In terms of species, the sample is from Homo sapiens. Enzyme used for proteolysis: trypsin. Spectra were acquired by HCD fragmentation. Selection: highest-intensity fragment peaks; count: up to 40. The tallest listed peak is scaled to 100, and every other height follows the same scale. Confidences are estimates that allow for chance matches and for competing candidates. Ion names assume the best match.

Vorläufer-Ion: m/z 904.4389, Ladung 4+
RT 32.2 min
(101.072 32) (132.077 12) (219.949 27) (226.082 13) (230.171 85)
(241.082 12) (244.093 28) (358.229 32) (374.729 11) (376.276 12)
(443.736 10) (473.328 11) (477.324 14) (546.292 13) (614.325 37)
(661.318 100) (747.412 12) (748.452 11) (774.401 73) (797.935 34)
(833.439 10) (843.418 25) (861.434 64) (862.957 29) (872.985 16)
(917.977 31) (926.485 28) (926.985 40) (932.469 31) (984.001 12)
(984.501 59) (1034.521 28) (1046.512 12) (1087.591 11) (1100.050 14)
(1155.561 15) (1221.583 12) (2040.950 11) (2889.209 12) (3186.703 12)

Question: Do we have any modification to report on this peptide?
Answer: Yes: a TMT 6/10/11-plex tag on the N-terminus and a TMT 6/10/11-plex tag on K27.

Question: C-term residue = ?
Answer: Lysine, written K.

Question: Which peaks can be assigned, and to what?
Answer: y1 +K(+229.16) = 376.276, y2 +T = 477.324, y4 +RD = 748.452, y4^2+ = 374.729, y10^2+ = 747.412, y11^2+ +T = 797.935, y13^2+ +QE = 926.485, y14^2+ +D = 984.001, y15^2+ +T = 1034.521, b1 +(+229.16)-Q = 358.229, b3 +GM = 546.292, b4 +D = 661.318, b5 +L = 774.401, b6 +S = 861.434, b7 +A = 932.469, b8 +N = 1046.512, y7-18 = 1087.591, y13-17^2+ = 917.977, b6-18 = 843.418, a6 = 833.439, internal-QD = 244.093, Q immonium = 101.072, cleaved tag = 230.171, y13^2+ 13C = 926.985

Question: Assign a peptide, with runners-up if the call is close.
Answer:
  (+229.16)-QGMDLSANQDEETDQETFQLEIDRDTK(+229.16) (very strong, 99%)

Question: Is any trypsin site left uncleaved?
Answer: The number of missed sites is 1: after R24.

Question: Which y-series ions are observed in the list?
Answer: y1, y2, y4, y10, y11, y13, y14 and y15.

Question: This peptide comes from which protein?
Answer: Fascin (FSCN1, Q16658), residues 277 to 303.

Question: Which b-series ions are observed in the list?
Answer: b1, b3, b4, b5, b6, b7 and b8.